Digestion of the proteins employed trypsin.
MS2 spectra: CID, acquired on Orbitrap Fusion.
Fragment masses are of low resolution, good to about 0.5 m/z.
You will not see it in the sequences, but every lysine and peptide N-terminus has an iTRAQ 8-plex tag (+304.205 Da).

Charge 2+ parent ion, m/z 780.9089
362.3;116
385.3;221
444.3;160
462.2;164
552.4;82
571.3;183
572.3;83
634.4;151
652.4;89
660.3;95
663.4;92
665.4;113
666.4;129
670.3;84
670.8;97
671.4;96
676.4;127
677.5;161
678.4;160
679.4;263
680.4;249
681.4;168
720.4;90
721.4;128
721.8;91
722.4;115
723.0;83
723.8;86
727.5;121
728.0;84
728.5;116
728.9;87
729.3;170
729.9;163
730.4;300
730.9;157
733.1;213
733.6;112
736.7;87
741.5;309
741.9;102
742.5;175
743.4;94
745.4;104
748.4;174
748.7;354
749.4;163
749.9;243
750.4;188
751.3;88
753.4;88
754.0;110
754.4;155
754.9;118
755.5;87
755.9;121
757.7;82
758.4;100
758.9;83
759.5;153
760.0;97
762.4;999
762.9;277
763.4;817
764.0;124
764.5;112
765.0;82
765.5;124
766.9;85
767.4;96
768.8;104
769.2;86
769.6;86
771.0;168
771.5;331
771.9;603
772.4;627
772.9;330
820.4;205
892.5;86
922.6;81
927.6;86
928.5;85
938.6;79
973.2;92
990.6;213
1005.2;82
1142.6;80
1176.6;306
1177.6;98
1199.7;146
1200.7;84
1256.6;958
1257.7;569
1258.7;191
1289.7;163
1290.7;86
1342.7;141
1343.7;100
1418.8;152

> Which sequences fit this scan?
GGSQGEAVGELPR (99%)

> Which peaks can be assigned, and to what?
385.3	y3
571.3	y5
670.3	y6
741.5	y7
927.6	y9
1142.6	y11
1199.7	y12
362.3	b1
634.4	b4
820.4	b6
990.6	b8
1176.6	b10
1289.7	b11
652.4	y6-H2O
663.4	a5
772.4	precursor-H2O++
572.3	y5 iso1
1177.6	b10 iso1
1200.7	y12 iso1
1290.7	b11 iso1